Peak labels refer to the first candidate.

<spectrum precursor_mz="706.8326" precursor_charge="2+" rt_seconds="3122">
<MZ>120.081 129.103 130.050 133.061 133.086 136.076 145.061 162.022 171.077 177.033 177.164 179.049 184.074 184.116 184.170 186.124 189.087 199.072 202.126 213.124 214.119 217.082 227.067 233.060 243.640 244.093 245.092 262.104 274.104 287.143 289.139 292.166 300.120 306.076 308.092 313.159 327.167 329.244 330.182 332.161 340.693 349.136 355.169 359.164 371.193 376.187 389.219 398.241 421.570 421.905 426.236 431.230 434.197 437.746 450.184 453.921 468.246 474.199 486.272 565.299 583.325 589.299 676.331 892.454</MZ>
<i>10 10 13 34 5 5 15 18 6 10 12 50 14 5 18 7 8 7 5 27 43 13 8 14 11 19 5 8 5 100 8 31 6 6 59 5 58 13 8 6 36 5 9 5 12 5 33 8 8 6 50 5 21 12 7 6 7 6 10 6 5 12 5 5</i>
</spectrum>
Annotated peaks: y1 133.061, y2 262.104, y3 349.136, y4 450.184, b2 213.124, b3 327.167, b4 426.236, b5 589.299, b6 676.331, y2-H2O 244.093, a4 398.241, Y immonium 136.076
Top candidate: (+42.01)-AVNVYSTSVTSEN (confident)
PTMs: acetylation on the N-terminus
Formula: C59H93N15O25
Theoretical neutral mass: 1411.6467 Da
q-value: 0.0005
Source protein: Microtubule-associated protein RP/EB family member 3 (Mapre3, Q6PER3)
Residues: 2-14
Species: Mus musculus
Neutral mass: 1411.651 Da
Residues the ladder does not order: A1-V2, T7-V9

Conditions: Species sampled: Mus musculus. Peptidome map of seven metabolically active mouse tissues (liver, muscle, ileum, brain, pancreas, epididymal and subcutaneous fat) from four diabetes-research mouse groups: leptin receptor-deficient db/db versus db/+ on C57BL/KS, and C57BL/6J on low-fat versus high-fat diet, with 12 animals per group. The data were used to train a machine learning model that ranks candidate bioactive peptides, some of which were then tested for function. Was there a digestion step? No, the peptides were measured without protease treatment. Which fragmentation method? HCD.